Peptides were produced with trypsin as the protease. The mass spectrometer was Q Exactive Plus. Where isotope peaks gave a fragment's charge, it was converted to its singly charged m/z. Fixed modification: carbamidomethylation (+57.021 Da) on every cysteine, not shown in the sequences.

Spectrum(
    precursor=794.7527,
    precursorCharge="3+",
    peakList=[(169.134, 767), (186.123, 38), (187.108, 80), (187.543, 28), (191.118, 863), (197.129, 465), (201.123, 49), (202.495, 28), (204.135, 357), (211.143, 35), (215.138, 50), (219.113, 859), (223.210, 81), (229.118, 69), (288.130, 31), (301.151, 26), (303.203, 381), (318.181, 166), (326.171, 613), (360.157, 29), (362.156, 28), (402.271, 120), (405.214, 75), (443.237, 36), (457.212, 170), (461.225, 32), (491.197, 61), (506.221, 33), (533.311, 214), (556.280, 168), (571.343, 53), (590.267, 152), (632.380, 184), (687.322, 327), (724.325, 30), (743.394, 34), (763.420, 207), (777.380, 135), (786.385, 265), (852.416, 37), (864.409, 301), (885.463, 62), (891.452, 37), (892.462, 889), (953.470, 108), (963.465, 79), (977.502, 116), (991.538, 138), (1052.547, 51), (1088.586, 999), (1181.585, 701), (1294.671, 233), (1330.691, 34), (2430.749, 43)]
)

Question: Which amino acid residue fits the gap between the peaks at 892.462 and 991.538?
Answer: A gap of 99.076 fits valine (V), residue mass 99.068.

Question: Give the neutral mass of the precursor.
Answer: 2381.236 Da, which is the difference m/z − 1.00728 multiplied by 3.

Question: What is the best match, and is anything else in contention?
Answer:
  AFVSFGDKTVELPVEMVMVVGK, almost certain, 99%

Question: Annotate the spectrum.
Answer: PV-CO internal (169.134), y2-H2O (186.123), y2-NH3 (187.108), a2 (191.118), PV internal (197.129), TV internal (201.123), y2 (204.135), LP internal (211.143), b2 (219.113), VE internal (229.118), GDK internal (301.151), y3 (303.203), b3 (318.181), PVE internal (326.171), VEM internal (360.157), MVM internal (362.156), y4 (402.271), b4 (405.214), PVEM internal (457.212), MVMV internal (461.225), EMVM internal (491.197), y5 (533.311), PVEMV internal (556.280), y6 (632.380), PVEMVM internal (687.322), b7 (724.325), y7 (763.420), y8 (892.462), b9 (953.470), y9 (991.538), b10 (1052.547), y10 (1088.586), b11 (1181.585), b12 (1294.671)

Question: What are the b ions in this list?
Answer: b2, b3, b4, b7, b9, b10, b11 and b12.

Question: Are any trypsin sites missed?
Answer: It contains 1, located after K8.